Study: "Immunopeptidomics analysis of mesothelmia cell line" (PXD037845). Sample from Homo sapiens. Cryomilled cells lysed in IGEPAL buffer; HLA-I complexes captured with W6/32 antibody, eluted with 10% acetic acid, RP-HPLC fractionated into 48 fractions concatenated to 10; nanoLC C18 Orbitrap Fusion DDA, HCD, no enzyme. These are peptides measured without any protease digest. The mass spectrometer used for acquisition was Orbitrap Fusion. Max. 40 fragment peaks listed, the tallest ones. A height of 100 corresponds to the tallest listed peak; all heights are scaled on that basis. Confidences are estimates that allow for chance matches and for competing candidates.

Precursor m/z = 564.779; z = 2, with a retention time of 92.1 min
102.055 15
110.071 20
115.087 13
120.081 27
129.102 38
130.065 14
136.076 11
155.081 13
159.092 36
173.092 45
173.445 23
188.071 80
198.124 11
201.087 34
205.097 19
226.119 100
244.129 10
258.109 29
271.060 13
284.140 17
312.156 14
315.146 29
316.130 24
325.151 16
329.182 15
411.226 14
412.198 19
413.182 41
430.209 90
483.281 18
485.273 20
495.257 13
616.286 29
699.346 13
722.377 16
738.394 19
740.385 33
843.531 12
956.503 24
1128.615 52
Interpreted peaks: 102.06 immonium E, 159.09 immonium W, 173.09 a2, 201.09 b2, 205.10 y1, 258.11 b3, 315.15 y2-H2O, 316.13 y2-NH3, 412.20 y3-H2O, 413.18 y3-NH3, 430.21 y3, 495.26 b6-H2O, 616.29 y4, 699.35 b7
Proposed sequence: AEGVGVWPQW
Assignment confidence: confident, 99%
Molecular formula: C54H73N13O14
Monoisotopic mass: 1127.5400 Da
Bond coverage: 5 of 9
Organism: Homo sapiens